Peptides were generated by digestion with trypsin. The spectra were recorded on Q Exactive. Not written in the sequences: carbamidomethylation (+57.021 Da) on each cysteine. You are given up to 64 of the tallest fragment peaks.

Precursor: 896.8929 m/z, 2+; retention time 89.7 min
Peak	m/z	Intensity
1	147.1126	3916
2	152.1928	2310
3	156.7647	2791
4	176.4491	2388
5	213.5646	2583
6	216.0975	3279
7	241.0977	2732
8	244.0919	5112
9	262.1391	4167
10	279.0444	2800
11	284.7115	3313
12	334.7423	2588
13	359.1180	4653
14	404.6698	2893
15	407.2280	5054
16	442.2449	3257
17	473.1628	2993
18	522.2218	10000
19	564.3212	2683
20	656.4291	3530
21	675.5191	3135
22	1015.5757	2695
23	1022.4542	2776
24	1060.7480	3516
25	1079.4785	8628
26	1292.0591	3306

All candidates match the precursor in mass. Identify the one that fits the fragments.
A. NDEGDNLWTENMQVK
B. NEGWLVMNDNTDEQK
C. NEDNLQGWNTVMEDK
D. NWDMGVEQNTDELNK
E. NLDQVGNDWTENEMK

Result: C, NEDNLQGWNTVMEDK. Matched ions (b and y): 2 for A, 2 for B, 8 for C, 1 for D and 1 for E.

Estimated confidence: secure, 99%
Assignments: y1 = 147.1126 | y2 = 262.1391 | y4 = 522.2218 | y8 = 1022.4542 | y9 = 1079.4785 | b2 = 244.0919 | b3 = 359.1180 | b4 = 473.1628 | a2 = 216.0975